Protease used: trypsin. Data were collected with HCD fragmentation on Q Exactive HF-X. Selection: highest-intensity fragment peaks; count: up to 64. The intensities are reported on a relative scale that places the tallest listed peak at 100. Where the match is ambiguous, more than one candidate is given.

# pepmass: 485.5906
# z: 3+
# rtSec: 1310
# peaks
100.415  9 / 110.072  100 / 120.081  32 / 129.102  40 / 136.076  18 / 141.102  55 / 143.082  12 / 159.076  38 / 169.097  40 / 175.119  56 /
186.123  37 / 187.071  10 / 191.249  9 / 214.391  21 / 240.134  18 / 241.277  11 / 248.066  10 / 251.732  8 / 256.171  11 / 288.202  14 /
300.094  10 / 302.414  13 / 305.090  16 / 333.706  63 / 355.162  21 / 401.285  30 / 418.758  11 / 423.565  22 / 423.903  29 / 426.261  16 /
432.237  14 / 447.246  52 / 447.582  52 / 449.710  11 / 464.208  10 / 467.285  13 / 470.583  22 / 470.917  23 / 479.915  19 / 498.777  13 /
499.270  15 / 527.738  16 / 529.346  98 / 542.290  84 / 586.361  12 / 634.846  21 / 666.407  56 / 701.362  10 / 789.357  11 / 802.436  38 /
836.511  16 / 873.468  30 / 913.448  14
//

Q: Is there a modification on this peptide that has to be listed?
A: Yes, carbamidomethylation on K3 and carbamidomethylation on C5.

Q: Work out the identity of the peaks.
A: {"175.119": "y1+ +R", "288.202": "y2+ +L", "401.285": "y3+ +L", "529.346": "y4+ +Q", "666.407": "y5+ +H", "333.706": "y5++", "836.511": "y7+ +GL", "418.758": "y7++", "498.777": "y8++ +C[+57.0215]", "542.290": "y9++ +S", "634.846": "y10++ +K[+57.0215]", "423.565": "y10+++", "447.246": "y11+++ +A", "187.071": "b2+ +DA", "789.357": "b7+", "527.738": "b9++ +HQ", "355.162": "b3-NH3+", "159.076": "a2+", "479.915": "p-NH3+++", "305.090": "internal-SC[+57.0215]G", "110.072": "imm(H)", "423.903": "y10+++ 13C", "447.582": "y11+++ 13C"}

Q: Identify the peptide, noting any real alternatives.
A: DAK[+57.0215]SC[+57.0215]GLHQLLR (0.90)